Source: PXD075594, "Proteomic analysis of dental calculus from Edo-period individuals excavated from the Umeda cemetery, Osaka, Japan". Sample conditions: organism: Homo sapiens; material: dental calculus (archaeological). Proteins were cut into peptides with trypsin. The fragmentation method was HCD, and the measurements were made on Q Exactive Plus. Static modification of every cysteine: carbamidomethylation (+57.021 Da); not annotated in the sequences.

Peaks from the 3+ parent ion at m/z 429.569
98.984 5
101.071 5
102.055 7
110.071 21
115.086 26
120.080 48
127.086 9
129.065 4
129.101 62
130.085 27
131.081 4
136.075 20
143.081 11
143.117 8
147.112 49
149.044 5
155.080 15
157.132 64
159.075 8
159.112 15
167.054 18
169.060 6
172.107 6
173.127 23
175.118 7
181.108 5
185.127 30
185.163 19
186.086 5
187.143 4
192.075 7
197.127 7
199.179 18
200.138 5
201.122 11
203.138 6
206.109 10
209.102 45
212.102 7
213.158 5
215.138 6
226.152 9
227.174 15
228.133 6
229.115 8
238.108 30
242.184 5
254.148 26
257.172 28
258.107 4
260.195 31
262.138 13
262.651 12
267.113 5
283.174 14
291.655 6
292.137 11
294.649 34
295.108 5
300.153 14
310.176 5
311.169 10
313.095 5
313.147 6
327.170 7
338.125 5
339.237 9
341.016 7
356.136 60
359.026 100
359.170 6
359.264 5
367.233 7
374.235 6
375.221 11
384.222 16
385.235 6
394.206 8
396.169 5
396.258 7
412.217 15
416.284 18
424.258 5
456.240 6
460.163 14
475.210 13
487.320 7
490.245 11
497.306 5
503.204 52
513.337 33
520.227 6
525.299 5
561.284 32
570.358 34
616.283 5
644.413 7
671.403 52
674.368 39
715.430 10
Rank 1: AHM[Oxidation]FITGPGVIK [0.99]
PTMs: oxidation on M3; Chemical formula: C59H95N15O15S; Intensity explained: 42%; Backbone bonds with an ion: 10 of 11; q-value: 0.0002; Neutral mass: 1285.685 Da; Residues the ladder does not order: A1-H2
Annotated peaks: 110.071 [H immonium] | 120.080 [F immonium] | 129.101 [y1-H2O] | 130.085 [y1-NH3] | 147.112 [y1] | 181.108 [a2] | 209.102 [b2] | 212.102 [int GPG] | 242.184 [y2-H2O] | 254.148 [int PGV] | 257.172 [y5++] | 260.195 [y2] | 292.137 [b3-CH4SO] | 311.169 [int GPGV] | 313.147 [int TGPG] | 338.125 [b3-H2O] | 356.136 [b3] | 359.170 [b6++] | 359.264 [y3] | 367.233 [int PGVI] | 416.284 [y4] | 475.210 [a4] | 503.204 [b4] | 513.337 [y5] | 570.358 [y6] | 616.283 [b5] | 671.403 [y7]